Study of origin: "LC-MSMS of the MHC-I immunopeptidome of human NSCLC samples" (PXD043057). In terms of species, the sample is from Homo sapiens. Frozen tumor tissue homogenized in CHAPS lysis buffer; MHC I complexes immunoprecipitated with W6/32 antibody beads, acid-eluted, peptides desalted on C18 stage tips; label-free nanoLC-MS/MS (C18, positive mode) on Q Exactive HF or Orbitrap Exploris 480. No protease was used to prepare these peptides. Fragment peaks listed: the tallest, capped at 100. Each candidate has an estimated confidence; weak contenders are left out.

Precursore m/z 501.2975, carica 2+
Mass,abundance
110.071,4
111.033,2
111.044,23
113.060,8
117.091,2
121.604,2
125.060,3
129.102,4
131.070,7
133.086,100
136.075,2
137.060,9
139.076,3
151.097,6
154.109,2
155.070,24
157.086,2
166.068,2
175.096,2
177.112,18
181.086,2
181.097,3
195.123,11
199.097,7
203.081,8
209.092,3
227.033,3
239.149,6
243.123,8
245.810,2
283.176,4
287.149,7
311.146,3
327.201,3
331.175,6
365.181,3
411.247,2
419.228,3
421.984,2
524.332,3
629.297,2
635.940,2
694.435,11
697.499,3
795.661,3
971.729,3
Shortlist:
1) [Gln->pyro-Glu]-QPVGLIRVH (90%)
Mods: cyclisation to pyroglutamate on the N-terminus | Theoretical neutral mass: 1000.5818 Da | Explained intensity: 9% | Bonds covered: 5 of 8 | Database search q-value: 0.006 | From protein: BBSome complex member BBS1 (BBS1, Q8NFJ9) | Position in protein: 291-299 | Species: Homo sapiens | Precursor neutral mass: 1000.580 Da | Stretches of unproven order: Q1-P2, R7-H9
Peaks accounted for: 110.071 [imm. H], 181.097 [a2], 209.092 [b2], 365.181 [b4], 411.247 [y3], 524.332 [y4], 694.435 [y6]